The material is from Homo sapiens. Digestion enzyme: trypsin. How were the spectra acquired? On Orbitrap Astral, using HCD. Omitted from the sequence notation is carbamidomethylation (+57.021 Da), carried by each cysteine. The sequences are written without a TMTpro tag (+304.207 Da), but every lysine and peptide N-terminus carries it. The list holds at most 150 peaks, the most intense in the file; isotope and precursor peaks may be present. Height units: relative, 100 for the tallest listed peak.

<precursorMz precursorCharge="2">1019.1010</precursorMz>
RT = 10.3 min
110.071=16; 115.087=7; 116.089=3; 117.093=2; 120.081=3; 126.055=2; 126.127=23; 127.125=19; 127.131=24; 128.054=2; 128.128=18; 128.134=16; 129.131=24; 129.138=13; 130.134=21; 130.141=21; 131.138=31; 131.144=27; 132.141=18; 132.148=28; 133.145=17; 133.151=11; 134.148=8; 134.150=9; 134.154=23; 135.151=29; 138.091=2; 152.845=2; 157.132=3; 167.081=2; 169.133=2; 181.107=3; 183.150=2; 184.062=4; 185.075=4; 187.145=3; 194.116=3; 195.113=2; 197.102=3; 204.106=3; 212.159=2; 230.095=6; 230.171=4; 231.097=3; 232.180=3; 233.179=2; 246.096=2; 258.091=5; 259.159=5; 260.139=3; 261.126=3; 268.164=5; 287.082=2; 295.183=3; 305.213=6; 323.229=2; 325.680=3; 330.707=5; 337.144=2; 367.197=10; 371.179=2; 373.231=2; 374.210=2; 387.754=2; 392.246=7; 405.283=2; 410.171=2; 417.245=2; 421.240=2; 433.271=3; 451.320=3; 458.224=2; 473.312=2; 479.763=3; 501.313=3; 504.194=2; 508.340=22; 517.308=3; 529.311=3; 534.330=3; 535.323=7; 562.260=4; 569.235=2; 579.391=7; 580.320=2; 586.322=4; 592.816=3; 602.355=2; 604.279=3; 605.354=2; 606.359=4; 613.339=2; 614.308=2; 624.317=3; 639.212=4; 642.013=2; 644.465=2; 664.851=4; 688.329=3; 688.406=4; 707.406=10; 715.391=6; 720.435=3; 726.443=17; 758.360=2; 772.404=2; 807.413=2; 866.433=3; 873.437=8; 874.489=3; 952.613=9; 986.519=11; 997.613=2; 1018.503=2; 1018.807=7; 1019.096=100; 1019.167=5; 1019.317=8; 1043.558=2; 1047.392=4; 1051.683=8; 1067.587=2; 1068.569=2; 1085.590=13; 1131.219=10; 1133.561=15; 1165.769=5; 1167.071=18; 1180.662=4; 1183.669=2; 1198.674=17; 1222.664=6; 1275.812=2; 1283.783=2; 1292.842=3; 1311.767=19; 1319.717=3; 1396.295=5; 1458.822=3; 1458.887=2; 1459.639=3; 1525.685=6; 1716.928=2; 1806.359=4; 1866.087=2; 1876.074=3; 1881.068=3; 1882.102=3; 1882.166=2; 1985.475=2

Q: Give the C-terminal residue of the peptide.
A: Lysine [K].

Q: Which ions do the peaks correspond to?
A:
y1 451.320
y2 508.340
y4 726.443
y6 952.613
y7 1051.683
b1 392.246
b5 873.437
b6 986.519
b7 1085.590
b8 1198.674
b9 1311.767
b10 1458.822
b7-18 1067.587
b7-17 1068.569
b8-18 1180.662
a2 501.313
a3 602.355
p^2 1019.096
internal TDQL 458.224
internal VLIF 473.312
imm H 110.071
imm F 120.081
tag ion 305.213
reporter 126.127
reporter 127.125
reporter 127.131
reporter 128.128
reporter 128.134
reporter 129.131
reporter 129.138
reporter 130.134
reporter 130.141
reporter 131.138
reporter 131.144
reporter 132.141
reporter 132.148
reporter 133.145
reporter 133.151
reporter 134.148
reporter 134.150
reporter 134.154
reporter 135.151

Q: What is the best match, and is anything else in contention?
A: SHTDQLVLIFAGK
Assignment confidence: 99%

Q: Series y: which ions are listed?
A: y1, y2, y4, y6 and y7.

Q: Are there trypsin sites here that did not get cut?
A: Zero missed sites.

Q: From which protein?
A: Ubiquilin-1 (UBQLN1, Q9UMX0), residues 71 to 83.